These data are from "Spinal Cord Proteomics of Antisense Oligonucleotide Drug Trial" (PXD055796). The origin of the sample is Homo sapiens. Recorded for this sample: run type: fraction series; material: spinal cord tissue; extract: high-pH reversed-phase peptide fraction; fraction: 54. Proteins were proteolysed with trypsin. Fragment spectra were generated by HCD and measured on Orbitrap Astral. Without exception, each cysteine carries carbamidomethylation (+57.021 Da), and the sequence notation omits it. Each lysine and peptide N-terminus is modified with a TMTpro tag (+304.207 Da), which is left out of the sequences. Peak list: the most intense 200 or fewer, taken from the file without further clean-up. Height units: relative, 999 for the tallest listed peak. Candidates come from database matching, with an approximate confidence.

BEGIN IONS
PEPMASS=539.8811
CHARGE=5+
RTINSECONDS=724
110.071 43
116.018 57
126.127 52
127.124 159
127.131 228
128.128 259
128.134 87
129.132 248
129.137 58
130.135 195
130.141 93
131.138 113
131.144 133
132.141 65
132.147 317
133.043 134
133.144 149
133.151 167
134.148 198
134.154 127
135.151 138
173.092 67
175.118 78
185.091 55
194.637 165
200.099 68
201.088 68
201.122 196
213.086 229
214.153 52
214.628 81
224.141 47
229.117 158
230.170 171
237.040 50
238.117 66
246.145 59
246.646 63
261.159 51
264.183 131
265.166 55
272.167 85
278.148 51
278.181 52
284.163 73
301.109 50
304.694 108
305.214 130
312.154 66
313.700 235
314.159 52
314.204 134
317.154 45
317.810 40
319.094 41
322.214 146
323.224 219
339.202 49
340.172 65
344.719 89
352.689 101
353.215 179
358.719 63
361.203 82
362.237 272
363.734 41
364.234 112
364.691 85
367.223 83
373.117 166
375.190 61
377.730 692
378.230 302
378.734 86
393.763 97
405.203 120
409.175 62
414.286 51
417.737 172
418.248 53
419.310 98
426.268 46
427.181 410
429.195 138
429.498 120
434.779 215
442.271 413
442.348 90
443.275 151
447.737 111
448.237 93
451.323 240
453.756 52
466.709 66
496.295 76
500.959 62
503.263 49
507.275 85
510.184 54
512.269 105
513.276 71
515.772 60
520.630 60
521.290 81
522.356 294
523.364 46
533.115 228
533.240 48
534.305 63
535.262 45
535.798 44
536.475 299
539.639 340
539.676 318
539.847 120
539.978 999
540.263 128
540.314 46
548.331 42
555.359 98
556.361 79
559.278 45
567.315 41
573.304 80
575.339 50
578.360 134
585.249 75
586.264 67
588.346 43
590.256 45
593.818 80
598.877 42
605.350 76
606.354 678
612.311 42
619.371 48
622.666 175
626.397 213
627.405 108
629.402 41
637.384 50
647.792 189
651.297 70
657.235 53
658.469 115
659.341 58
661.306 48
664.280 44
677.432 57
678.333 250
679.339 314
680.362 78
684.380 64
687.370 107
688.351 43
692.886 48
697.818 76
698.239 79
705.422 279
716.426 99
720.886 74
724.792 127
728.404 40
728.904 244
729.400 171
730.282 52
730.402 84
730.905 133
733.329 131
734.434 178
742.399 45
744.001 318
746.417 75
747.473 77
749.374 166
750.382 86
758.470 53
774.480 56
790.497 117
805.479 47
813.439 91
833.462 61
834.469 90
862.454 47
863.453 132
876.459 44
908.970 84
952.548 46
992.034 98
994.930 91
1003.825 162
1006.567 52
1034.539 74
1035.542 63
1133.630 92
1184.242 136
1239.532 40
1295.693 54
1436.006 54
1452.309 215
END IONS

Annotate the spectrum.
126.127 = reporter ion | 127.124 = reporter ion | 127.131 = reporter ion | 128.128 = reporter ion | 128.134 = reporter ion | 129.132 = reporter ion | 129.137 = reporter ion | 130.135 = reporter ion | 130.141 = reporter ion | 131.138 = reporter ion | 131.144 = reporter ion | 132.141 = reporter ion | 132.147 = reporter ion | 133.043 = imm(C(cam)) | 133.144 = reporter ion | 133.151 = reporter ion | 134.148 = reporter ion | 134.154 = reporter ion | 135.151 = reporter ion | 305.214 = whole tag | 312.154 = int. VPD | 358.719 = y4-H2O^2 | 362.237 = b1 | 373.117 = int. CPD | 427.181 = int. PDVD | 429.195 = int. VEAE | 447.737 = y5^2 | 448.237 = y5^2 isotope | 451.323 = y1 | 503.263 = y6-H2O^2 | 512.269 = y6^2 | 522.356 = y2 | 523.364 = y2 isotope | 536.475 = precursor-NH3^5 | 540.263 = int. PDVDL | 578.360 = a3 | 588.346 = b3-H2O | 606.354 = b3 | 619.371 = y3-H2O | 637.384 = y3 | 677.432 = a4 | 705.422 = b4 | 716.426 = y4-H2O | 734.434 = y4 | 834.469 = b5 | 876.459 = y5-H2O | 1034.539 = b7 | 1035.542 = b7 isotope | 1133.630 = b8

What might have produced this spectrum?
GPFVEAEVPDVDLECPDAK
ID confidence: very strong
Also possible: none close

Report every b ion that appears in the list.
b1, b3, b4, b5, b7 and b8.

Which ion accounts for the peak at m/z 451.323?
Assignment for m/z 451.323: y1, i.e. the last residue (K), charge 1+.

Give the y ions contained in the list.
y1, y2, y3, y4, y5 and y6.